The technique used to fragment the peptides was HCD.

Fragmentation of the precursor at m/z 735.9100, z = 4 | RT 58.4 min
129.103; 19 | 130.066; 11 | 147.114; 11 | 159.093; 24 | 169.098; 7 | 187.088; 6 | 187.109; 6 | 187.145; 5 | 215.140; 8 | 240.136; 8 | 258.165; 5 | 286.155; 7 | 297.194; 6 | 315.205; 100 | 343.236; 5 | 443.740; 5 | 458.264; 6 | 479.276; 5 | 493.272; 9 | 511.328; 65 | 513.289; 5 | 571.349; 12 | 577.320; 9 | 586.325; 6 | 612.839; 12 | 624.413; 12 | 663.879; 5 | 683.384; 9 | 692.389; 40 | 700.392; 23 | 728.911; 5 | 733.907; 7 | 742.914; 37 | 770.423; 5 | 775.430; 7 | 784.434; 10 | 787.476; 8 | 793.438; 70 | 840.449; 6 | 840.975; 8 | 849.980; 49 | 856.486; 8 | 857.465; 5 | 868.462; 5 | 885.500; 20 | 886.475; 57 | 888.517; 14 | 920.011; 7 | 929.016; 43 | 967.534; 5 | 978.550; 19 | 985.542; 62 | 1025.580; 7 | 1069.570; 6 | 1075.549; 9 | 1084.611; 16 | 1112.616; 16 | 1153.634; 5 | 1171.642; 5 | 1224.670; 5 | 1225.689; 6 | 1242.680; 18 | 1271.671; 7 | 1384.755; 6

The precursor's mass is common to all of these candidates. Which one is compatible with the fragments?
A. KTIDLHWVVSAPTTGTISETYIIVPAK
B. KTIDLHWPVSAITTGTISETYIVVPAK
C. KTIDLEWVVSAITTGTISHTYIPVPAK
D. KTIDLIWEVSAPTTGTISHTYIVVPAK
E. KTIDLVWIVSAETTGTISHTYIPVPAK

C = KTIDLEWVVSAITTGTISHTYIPVPAK.

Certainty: 99%
Peak assignments: 315.205 y3 | 793.438 y15(2+) | 511.328 y5 | 985.542 b8 | 886.475 b7 | 849.980 y16(2+) | 929.016 y18(2+) | 692.389 y13(2+) | 742.914 y14(2+) | 159.093 immonium W | 700.392 b6 | 885.500 y17(2+) | 129.103 y1-18 | 978.550 y19(2+) | 1242.680 b11 | 1084.611 b9 | 1112.616 y10 | 888.517 y8 | 571.349 b5 | 612.839 b11-18(2+) | 624.413 y6 | 147.114 y1 | 784.434 y15-18(2+) | 577.320 b10-18(2+) | 493.272 b8(2+) | 683.384 y13-18(2+) | 215.140 internal-TI | 787.476 y7 | 840.975 y16-18(2+) | 733.907 y14-18(2+) | 1025.580 y9 | 286.155 internal-WV | 169.098 internal-PA | 920.011 y18-18(2+) | 187.109 internal-VS | 297.194 y3-18 | 458.264 b4 | 586.325 b10(2+) | 967.534 b8-18 | 1171.642 b10 | 663.879 y12(2+) | 728.911 b13(2+) | 770.423 b14-18(2+) | 343.236 b3 | 868.462 b7-18 | 443.740 b7(2+) | 1153.634 b10-18 | 187.145 internal-TI-28 | 1224.670 b11-18